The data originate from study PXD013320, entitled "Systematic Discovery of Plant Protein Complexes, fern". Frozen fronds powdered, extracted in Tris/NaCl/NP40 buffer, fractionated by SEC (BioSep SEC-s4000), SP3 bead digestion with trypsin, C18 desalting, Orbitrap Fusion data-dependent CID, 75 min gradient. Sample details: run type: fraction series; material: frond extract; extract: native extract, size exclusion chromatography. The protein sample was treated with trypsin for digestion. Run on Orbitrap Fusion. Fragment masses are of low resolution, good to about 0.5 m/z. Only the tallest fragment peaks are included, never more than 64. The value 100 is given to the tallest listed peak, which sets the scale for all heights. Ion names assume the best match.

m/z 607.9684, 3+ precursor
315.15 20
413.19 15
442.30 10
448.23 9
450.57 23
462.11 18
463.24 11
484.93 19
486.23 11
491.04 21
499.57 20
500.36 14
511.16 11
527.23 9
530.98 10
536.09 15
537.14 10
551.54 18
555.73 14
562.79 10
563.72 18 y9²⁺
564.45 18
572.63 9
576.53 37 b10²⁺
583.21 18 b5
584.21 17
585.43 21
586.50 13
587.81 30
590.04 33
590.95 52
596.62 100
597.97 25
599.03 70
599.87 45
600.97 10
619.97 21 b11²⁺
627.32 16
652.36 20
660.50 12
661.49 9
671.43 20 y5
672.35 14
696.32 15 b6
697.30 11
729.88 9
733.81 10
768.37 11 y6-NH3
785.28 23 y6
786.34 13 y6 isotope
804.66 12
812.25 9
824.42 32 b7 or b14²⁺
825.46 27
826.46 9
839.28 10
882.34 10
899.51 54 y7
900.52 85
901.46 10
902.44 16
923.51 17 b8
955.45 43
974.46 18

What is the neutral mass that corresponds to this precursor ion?
Evaluating 3 × (m/z − 1.00728) gives 1820.883 Da.

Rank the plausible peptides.
TPQQQLQVNNSVM[Oxidation]YR (99%)

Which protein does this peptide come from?
Tyrosinase copper-binding domain-containing protein (KP509_24G040700, A0A8T2RX05), residues 202 to 216.